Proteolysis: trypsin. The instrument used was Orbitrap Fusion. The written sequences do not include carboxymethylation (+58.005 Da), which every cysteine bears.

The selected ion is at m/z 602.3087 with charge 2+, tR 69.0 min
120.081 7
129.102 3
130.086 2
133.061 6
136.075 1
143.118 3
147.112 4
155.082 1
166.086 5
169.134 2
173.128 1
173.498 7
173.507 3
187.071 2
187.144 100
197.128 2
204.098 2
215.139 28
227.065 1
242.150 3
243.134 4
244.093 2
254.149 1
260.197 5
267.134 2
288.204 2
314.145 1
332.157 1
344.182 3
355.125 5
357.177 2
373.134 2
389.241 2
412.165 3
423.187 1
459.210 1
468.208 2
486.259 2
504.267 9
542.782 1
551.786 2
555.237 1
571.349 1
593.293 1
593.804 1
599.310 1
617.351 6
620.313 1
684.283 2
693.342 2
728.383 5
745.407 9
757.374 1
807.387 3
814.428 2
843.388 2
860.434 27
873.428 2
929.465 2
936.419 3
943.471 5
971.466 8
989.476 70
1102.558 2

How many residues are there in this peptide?
It contains 10 residues.

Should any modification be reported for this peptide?
Yes, the peptide bears formylation on S7.

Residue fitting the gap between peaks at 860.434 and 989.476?
Difference 129.042, in line with glutamate (E) (residue mass 129.043).

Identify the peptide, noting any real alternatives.
TLEDQLS[Formyl]ELK, 90%

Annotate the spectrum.
y1 at 147.112; y2 at 260.197; y3 at 389.241; y4 at 504.267; y5 at 617.351; y6 at 745.407; y7 at 860.434; y8 at 989.476; y9 at 1102.558; y9++ at 551.786; b2 at 215.139; b3 at 344.182; b4 at 459.210; y1-H2O at 129.102; y1-NH3 at 130.086; y4-H2O at 486.259; y6-NH3 at 728.383; y8-H2O at 971.466; y9-H2O++ at 542.782; b2-H2O at 197.128; a2 at 187.144; p-NH3++ at 593.804; QL internal at 242.150; LE internal at 243.134; DQ internal at 244.093; EDQ-H2O internal at 355.125; DQL internal at 357.177; EDQ internal at 373.134

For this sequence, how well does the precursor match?
From the calculated m/z, 602.3088, an error of -0.2 ppm follows.